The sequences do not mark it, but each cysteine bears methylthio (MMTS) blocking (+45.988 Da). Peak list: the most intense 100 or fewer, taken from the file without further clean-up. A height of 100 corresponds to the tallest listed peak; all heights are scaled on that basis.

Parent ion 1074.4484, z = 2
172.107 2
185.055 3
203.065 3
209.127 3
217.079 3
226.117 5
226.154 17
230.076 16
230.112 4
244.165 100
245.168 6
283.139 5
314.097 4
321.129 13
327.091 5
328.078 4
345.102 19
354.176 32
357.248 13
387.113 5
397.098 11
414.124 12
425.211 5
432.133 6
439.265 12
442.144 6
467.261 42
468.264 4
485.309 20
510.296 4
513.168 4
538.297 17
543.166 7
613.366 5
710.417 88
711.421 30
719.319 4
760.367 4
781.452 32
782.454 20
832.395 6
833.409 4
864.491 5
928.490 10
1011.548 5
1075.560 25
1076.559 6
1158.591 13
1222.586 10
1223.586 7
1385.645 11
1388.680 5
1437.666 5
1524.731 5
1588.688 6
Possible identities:
1) DNDSESDYM[Oxidation]FM[Oxidation]APGAGAIPK	99%
Modified residues: oxidation on M9 and oxidation on M11; Chemical formula: C90H134N22O35S2; Precursor mass error: -0.0 ppm; Share of listed intensity explained: 78%; Taxon: Homo sapiens; Measured neutral mass: 2146.882 Da; Residues whose order the peaks leave open: D1-N2, E5-D7, M9-F10, G14-A15, G16-A17, P19-K20
Peak labels:
ion	m/z
y2	244.165
y3	357.248
y5	485.309
y7	613.366
y8	710.417
y9	781.452
y10	928.490
y12	1222.586
y13	1385.645
b2	230.076
b3	345.102
b4	432.133
y2-H2O	226.154
y10-CH4SO	864.491
y12-CH4SO	1158.591
b3-H2O	327.091
b3-NH3	328.078
b4-H2O	414.124
b5-H2O	543.166
internal DS-H2O	185.055
internal DS	203.065
internal SE	217.079
internal APG	226.117
internal PGAG	283.139
internal PGAGA	354.176
internal M[Oxidation]FM[Oxidation]	442.144
internal PGAGAI	467.261
y2+i	245.168
internal PGAGAI+i	468.264
y8+i	711.421
y9+i	782.454
y12+i	1223.586

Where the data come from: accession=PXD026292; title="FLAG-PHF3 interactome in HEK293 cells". Material from Homo sapiens was analysed. The study identifies PHF3 as a reader of the phosphorylated RNA polymerase II C-terminal domain and a regulator of transcription and mRNA stability. This dataset maps the PHF3 interactome: FLAG-tagged PHF3 was transiently expressed in HEK293T cells and immunoprecipitated with anti-FLAG beads, with empty-vector immunoprecipitations as controls, across several independent experiments. Conditions of this sample: strain: HEK293T; material: cells (anti-FLAG immunoprecipitate); treatment: empty vector control; time: 48 h after transfection; extract: glycine eluate, trypsin digest. Cleavage enzyme: trypsin. Peptides were fragmented with HCD and the spectra were recorded on Q Exactive.